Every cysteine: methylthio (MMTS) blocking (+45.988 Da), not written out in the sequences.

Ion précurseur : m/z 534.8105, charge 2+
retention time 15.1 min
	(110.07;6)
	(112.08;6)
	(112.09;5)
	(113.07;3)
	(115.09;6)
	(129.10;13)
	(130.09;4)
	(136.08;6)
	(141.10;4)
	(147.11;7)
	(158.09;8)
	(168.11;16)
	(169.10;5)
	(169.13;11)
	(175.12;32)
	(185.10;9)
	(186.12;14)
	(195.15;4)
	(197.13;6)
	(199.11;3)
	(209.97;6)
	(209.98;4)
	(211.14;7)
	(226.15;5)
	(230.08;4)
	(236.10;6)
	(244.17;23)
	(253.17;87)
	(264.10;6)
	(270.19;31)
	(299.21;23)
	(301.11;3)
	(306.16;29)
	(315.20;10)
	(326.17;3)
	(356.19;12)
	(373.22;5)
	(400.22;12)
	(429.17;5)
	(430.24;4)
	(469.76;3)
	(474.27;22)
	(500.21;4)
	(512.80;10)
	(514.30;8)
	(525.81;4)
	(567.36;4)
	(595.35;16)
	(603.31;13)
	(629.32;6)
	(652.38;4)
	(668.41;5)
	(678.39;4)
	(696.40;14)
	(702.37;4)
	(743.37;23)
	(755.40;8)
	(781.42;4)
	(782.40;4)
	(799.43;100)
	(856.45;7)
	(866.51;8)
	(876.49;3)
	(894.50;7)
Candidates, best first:
#1 RLPVEEGLR (moderate)
Interpreted peaks: 175.12 -> y1 | 474.27 -> y4 | 603.31 -> y5 | 702.37 -> y6 | 799.43 -> y7 | 400.22 -> y7 2+ | 270.19 -> b2 | 595.35 -> b5 | 781.42 -> b7 | 894.50 -> b8 | 158.09 -> y1-NH3 | 782.40 -> y7-NH3 | 253.17 -> b2-NH3 | 876.49 -> b8-H2O | 567.36 -> a5 | 866.51 -> a8 | 525.81 -> parent-H2O 2+ | 169.13 -> internal PV-CO | 197.13 -> internal PV | 211.14 -> internal LP | 326.17 -> internal PVE | 112.09 -> imm R-NH3

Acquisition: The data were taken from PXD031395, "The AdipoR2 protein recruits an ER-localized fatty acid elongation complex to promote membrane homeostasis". The study covers Caenorhabditis elegans and Homo sapiens. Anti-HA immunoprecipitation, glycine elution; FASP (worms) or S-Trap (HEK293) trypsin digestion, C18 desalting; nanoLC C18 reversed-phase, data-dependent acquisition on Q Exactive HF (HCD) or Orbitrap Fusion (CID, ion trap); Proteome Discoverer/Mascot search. Sample conditions: strain: HEK293; material: cells; extract: anti-HA immunoprecipitate; method: Q Exactive HF, HCD. Protease for the digest: trypsin. How were the ions fragmented? By HCD.